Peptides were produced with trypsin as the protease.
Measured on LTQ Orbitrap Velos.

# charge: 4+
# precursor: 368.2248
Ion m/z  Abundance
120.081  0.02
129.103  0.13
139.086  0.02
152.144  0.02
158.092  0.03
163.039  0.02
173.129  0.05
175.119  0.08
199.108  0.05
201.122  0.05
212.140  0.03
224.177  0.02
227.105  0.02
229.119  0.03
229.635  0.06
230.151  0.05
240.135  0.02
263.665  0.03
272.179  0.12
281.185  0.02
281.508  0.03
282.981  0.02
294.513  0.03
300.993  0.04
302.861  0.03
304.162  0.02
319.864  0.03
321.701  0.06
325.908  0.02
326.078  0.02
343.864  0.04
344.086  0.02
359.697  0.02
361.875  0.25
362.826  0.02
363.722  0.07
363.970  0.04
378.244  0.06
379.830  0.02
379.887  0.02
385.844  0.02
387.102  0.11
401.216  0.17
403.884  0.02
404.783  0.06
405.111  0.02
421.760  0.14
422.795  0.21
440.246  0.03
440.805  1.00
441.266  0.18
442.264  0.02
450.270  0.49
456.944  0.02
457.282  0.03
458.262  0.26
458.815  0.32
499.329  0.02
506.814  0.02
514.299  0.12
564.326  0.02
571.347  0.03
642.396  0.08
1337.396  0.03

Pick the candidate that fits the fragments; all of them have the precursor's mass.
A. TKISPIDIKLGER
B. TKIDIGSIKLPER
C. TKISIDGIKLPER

Option B: TKIDIGSIKLPER. b and y ion matches: 5 for A, 17 for B and 11 for C.

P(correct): 99%
Peak assignments: y1-NH3 at 158.092 | int. SI-CO at 173.129 | y1 at 175.119 | int. PE-CO at 199.108 | int. SI at 201.122 | b2-H2O at 212.140 | int. PE at 227.105 | int. ID at 229.119 | b4 2+ at 229.635 | b2 at 230.151 | y7 3+ at 281.508 | y2 at 304.162 | y5 2+ at 321.701 | precursor-H2O 4+ at 363.722 | precursor-NH3 4+ at 363.970 | y6 2+ at 378.244 | y3 at 401.216 | y7 2+ at 421.760 | y8-H2O 2+ at 441.266 | y8 2+ at 450.270 | y12 3+ at 456.944 | b4 at 458.262 | y9 2+ at 506.814 | y4 at 514.299 | y10 2+ at 564.326 | b5 at 571.347 | y5 at 642.396